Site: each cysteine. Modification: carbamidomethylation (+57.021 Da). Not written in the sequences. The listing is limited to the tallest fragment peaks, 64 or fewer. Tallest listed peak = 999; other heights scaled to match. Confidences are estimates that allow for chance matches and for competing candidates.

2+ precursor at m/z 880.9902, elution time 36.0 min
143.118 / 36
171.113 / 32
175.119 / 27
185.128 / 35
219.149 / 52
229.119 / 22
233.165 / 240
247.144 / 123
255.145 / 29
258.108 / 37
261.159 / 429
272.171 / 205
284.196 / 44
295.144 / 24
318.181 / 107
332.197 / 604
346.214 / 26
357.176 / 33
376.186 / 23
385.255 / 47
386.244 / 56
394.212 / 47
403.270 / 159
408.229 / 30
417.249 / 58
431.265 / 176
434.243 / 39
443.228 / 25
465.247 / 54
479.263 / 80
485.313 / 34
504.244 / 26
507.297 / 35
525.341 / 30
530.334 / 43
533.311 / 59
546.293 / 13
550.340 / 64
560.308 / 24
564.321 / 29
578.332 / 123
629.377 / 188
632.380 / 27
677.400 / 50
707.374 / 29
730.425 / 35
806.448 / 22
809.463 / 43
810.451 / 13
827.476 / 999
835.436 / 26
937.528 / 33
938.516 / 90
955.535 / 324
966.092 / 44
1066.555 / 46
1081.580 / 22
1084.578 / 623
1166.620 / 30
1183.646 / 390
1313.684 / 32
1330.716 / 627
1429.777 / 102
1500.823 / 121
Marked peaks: int. AV-CO at 143.118, int. AV at 171.113, y1 at 175.119, int. LA at 185.128, int. VF-CO at 219.149, int. VE at 229.119, a2 at 233.165, int. VF at 247.144, y2-NH3 at 255.145, int. EQ at 258.108, b2 at 261.159, y2 at 272.171, int. LAV at 284.196, int. AVF at 318.181, b3 at 332.197, int. VFV at 346.214, int. VEQ at 357.176, int. FVE at 376.186, y3 at 385.255, a4 at 403.270, int. AVFV at 417.249, b4 at 431.265, int. PTPF at 443.228, int. FVEQ at 504.244, a5 at 550.340, b5 at 578.332, y5 at 629.377, b6 at 677.400, y6 at 730.425, b7 at 806.448, y7-H2O at 809.463, y7-NH3 at 810.451, y7 at 827.476, y8-H2O at 937.528, y8-NH3 at 938.516, y8 at 955.535, y9 at 1084.578, y10-NH3 at 1166.620, y10 at 1183.646, y11-NH3 at 1313.684, y11 at 1330.716, y12 at 1429.777, y13 at 1500.823
Assignment: FLAVFVEQPTPFLPR 99%
Modified residues: none; Elemental formula: C87H129N19O20; Explained intensity: 89%; Bond coverage: 12 of 14; Taxon: Homo sapiens; Neutral mass: 1759.966 Da; Order taken from the database: F1-L2, P11-F12

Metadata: The material is from Homo sapiens. Recorded for this sample: run type: fraction series; strain: Hep3B; material: cells; health: hepatocellular carcinoma; method: Q Exactive, data-dependent LC-MS/MS; fraction: fraction 21. Fragmentation was carried out by HCD.